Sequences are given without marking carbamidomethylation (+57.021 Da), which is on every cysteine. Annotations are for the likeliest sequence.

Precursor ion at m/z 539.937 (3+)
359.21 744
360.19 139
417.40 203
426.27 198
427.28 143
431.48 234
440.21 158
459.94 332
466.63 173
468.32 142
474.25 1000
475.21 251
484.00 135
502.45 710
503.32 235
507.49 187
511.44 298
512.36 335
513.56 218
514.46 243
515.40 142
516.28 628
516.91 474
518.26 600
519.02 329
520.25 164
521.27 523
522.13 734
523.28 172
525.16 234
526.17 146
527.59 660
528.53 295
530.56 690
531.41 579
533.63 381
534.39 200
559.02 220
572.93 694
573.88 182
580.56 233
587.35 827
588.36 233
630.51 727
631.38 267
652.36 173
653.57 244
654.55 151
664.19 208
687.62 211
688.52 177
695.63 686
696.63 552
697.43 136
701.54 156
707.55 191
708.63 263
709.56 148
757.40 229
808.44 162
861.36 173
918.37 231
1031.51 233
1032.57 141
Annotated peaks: y3 (359.21); y3 isotope (360.19); b7++ (431.48); b8++ (459.94); y4 (474.25); y4 isotope (475.21); b9++ (516.28); b10++ (572.93); y5 (587.35); y5 isotope (588.36); b11++ (630.51); y12++ (664.19); y7 (757.40); b7 (861.36); b8 (918.37); b9 (1031.51); b9 isotope (1032.57)
Proposed sequence: CMYHLGVGLLDPSR 0.95
Molecular formula: C70H112N20O20S2; Monoisotopic mass: 1616.7803 Da; Bond coverage: 6 of 13; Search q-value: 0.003; Precursor neutral mass: 1616.789 Da; Order not shown by the fragments: C1-M2, Y3-V7, P12-R14

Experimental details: The sample: run type: standard; material: synthetic tryptic peptide pool. Which instrument and fragmentation? Orbitrap Fusion ETD and CID. Expect fragment mass errors of up to 0.5 m/z. These are synthetic peptides, not a digest.